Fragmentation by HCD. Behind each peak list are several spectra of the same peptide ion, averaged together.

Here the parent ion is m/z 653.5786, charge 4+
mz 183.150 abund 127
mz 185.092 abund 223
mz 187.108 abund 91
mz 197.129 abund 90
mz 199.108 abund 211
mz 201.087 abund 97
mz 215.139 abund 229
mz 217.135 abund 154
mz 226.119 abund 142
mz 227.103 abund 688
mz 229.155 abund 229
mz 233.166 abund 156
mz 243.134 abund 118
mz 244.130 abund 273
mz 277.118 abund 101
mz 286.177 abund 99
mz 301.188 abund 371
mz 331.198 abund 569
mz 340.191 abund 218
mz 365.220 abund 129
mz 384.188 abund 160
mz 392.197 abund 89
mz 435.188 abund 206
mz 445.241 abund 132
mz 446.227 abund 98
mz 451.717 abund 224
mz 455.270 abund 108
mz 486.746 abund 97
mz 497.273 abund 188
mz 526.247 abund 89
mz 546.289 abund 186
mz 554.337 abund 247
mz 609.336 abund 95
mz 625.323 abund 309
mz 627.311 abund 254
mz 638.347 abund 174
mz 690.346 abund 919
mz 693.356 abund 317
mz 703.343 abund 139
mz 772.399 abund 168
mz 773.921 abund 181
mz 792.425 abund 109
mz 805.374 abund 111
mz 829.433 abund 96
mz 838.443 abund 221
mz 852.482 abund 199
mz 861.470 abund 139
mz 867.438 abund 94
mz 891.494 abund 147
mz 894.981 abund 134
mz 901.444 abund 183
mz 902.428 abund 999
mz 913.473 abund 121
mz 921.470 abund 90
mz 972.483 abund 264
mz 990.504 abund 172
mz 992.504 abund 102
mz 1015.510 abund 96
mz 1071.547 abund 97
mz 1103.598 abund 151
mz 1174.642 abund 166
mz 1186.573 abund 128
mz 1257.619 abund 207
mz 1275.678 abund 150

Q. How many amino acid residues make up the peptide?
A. Number of residues: 25.

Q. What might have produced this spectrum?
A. SPAGAIQFEAVDAPEIIPDPFDPSK
Assignment confidence: 0.99

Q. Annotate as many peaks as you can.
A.
mz,ion
902.428,y8
690.346,y6
331.198,y3
972.483,b10
451.717,y8(2+)
185.092,b2
340.191,internal PEI
1257.619,b13
497.273,b6
901.444,b9
772.399,b8
384.188,b5
226.119,internal PAG
1186.573,b12
805.374,y7
446.227,y4
1071.547,b11
1015.510,y9

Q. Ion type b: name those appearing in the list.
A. b2, b5, b6, b8, b9, b10, b11, b12 and b13.

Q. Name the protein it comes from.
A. Catalase-peroxidase (katG, P13029), residues 343 to 367.

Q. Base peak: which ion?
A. At m/z 902.428 the ion is y8, which denotes the last 8 residues (PDPFDPSK), charge 1+.

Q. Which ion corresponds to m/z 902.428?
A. The ion observed at m/z 902.428 is y8. It represents the last 8 residues (PDPFDPSK), charge 1+.